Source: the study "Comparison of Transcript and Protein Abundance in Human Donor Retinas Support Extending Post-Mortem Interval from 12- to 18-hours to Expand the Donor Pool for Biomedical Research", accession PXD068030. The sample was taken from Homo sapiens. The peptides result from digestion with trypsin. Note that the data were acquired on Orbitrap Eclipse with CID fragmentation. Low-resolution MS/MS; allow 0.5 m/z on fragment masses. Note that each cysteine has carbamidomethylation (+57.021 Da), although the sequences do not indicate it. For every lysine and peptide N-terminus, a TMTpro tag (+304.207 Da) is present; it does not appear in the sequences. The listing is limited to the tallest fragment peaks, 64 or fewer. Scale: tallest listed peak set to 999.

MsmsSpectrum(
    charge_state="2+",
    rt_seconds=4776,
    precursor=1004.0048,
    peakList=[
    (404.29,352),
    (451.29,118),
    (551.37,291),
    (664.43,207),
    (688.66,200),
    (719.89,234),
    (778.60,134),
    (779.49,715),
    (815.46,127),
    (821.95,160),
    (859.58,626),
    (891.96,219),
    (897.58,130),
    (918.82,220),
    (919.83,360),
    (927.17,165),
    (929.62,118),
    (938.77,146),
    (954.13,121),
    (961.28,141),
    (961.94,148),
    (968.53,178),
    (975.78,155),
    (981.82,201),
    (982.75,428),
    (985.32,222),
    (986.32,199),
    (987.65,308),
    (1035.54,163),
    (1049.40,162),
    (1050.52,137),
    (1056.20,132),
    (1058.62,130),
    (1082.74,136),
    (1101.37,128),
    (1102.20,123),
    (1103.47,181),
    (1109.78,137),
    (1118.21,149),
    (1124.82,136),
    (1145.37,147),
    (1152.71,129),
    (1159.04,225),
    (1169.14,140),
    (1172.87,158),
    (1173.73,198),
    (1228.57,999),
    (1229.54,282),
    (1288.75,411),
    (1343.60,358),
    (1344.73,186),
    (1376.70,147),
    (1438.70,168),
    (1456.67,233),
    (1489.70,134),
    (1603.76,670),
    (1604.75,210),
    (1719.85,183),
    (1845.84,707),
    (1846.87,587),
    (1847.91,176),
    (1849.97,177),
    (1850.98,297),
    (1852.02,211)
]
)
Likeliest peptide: VFLDCCNYITELR
Estimated confidence: very high, 99%
Mods: only the fixed ones
Molecular formula: C82[13C]7H140N20[15N]2O26S2
Matched intensity: 35%
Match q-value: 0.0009
From protein: Complement C3 (C3, P01024)
Neutral mass: 2005.995 Da
Residues whose order the peaks leave open: C5-Y8, T10-E11, L12-R13
Fragment ions: 404.29 -> b_1; 551.37 -> b_2; 664.43 -> b_3; 719.89 -> y_11-H2O++; 779.49 -> b_4; 1228.57 -> y_9; 1229.54 -> y_9 iso1; 1343.60 -> y_10; 1344.73 -> y_10 iso1; 1376.70 -> b_8; 1438.70 -> y_11-H2O; 1456.67 -> y_11; 1489.70 -> b_9; 1603.76 -> y_12; 1604.75 -> y_12 iso1; 1719.85 -> b_11